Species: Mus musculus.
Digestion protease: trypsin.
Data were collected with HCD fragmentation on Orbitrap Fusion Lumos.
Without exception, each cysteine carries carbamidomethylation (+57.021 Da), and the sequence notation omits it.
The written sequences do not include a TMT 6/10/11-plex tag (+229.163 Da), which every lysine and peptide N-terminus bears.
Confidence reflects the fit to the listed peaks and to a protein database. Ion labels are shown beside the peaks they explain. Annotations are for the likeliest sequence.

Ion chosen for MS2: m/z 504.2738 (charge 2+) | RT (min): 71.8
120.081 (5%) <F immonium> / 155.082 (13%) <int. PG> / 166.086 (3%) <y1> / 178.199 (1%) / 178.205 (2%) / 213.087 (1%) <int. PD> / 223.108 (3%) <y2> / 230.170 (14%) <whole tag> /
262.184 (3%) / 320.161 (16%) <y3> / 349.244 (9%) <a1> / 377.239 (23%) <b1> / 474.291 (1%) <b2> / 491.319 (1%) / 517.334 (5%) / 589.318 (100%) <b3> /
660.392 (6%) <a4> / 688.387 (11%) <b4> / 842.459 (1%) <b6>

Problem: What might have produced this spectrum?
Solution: FPDVPGF
Match confidence: 0.99
Also possible: n/a

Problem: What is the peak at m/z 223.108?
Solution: At m/z 223.108 the ion is y2, which denotes the last 2 residues (GF), charge 1+.